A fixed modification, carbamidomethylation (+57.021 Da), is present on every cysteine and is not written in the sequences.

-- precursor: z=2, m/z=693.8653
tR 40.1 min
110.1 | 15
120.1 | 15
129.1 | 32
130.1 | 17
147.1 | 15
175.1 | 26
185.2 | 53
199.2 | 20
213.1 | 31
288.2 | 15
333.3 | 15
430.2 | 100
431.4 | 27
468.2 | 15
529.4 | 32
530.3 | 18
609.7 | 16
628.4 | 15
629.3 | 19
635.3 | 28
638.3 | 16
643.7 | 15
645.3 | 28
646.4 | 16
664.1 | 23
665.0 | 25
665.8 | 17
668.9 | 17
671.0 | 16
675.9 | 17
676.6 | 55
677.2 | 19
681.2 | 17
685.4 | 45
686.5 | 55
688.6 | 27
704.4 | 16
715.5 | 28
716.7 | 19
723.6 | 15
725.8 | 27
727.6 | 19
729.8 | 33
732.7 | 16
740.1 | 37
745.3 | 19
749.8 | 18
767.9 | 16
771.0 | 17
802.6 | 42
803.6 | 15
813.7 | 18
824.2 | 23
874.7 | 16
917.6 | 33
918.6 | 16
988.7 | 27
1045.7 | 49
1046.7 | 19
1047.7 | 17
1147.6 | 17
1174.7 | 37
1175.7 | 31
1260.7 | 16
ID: VLEGADSSVVPGTR [almost certain, 99%]
Formula: C58H99N17O22 | Calculated monoisotopic mass: 1385.7151 Da | Share of listed intensity explained: 40% | Cleavages seen: 11 of 13 | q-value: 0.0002 | From protein: Hydrolase, NUDIX family protein (TGME49_227450, S8GFM7) | Residues: 97-110 | Taxon: Toxoplasma gondii
Annotated peaks: 175.1 (y1), 185.2 (a2), 213.1 (b2), 333.3 (y3), 430.2 (y4), 431.4 (y4 isotope), 529.4 (y5), 628.4 (y6), 685.4 (parent-H2O++), 715.5 (y7), 802.6 (y8), 803.6 (y8 isotope), 917.6 (y9), 918.6 (y9 isotope), 988.7 (y10), 1045.7 (y11), 1046.7 (y11 isotope), 1174.7 (y12), 1175.7 (y12 isotope)

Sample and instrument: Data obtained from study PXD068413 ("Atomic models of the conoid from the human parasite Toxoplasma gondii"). This one is from Toxoplasma gondii. Digestion protease: trypsin. These spectra were measured on Orbitrap Eclipse. The fragment scans are low resolution (about ±0.5 m/z).